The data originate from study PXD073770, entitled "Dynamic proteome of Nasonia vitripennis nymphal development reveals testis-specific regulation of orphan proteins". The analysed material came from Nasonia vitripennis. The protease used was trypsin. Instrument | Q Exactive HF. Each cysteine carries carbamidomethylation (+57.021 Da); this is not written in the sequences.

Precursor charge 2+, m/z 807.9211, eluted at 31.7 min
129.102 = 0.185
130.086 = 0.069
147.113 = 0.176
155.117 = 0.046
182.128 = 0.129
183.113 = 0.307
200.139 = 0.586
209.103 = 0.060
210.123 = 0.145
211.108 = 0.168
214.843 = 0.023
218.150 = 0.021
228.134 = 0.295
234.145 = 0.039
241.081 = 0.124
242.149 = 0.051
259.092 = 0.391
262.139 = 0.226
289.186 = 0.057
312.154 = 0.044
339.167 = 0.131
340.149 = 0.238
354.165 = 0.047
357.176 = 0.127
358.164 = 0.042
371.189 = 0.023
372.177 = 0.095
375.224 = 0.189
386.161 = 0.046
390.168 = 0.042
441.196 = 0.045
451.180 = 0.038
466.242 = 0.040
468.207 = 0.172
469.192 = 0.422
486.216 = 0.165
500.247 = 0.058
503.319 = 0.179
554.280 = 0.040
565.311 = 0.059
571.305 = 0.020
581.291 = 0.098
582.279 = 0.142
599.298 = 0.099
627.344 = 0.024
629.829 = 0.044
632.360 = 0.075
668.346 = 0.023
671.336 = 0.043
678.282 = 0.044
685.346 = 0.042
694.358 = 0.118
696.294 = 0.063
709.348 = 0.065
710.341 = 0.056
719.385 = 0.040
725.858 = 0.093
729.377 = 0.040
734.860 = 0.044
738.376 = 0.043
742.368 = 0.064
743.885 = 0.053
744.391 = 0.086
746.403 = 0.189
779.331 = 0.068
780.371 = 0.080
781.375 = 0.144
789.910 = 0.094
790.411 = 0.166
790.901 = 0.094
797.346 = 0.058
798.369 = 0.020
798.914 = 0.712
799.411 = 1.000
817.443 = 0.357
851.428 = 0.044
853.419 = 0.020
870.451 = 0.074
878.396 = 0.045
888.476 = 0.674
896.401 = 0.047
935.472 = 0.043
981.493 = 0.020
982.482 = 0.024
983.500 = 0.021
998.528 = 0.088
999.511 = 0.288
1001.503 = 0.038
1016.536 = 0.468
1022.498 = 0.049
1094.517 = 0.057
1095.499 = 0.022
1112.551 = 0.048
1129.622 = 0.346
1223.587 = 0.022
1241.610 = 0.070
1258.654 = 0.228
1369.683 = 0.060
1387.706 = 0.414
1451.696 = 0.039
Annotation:
147.113 y1 +K
262.139 y2 +D
375.224 y3 +L
503.319 y4 +K
632.360 y5 +E
746.403 y6 +N
817.443 y7 +A
888.476 y8 +A
1016.536 y9 +Q
1129.622 y10 +L
565.311 y10 2+
1258.654 y11 +E
629.829 y11 2+
1387.706 y12 +E
694.358 y12 2+
743.885 y13 2+ +V
228.134 b2 +QV
357.176 b3 +E
486.216 b4 +E
599.298 b5 +L
734.860 b13 2+
129.102 y1-H2O
130.086 y1-NH3
729.377 y6-NH3
998.528 y9-H2O
999.511 y9-NH3
1369.683 y12-H2O
685.346 y12-H2O 2+
210.123 b2-H2O
211.108 b2-NH3
339.167 b3-H2O
340.149 b3-NH3
468.207 b4-H2O
469.192 b4-NH3
581.291 b5-H2O
582.279 b5-NH3
709.348 b6-H2O
710.341 b6-NH3
781.375 b7-NH3
851.428 b8-H2O
1094.517 b10-H2O
1095.499 b10-NH3
1223.587 b11-NH3
668.346 b12-H2O 2+
1451.696 b13-NH3
725.858 b13-H2O 2+
200.139 a2
571.305 a5
798.914 p-H2O 2+
799.411 p-NH3 2+
241.081 internal EE-H2O
242.149 internal LQ
259.092 internal EE
354.165 internal EEL-H2O
371.189 internal ELQ
372.177 internal EEL
744.391 y13 2+ iso1
Putative peptide: QVEELQAANEKLDK
Match confidence: confident
PTMs: none | Calculated mass: 1613.8261 Da | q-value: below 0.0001 | Measured neutral mass: 1613.828 Da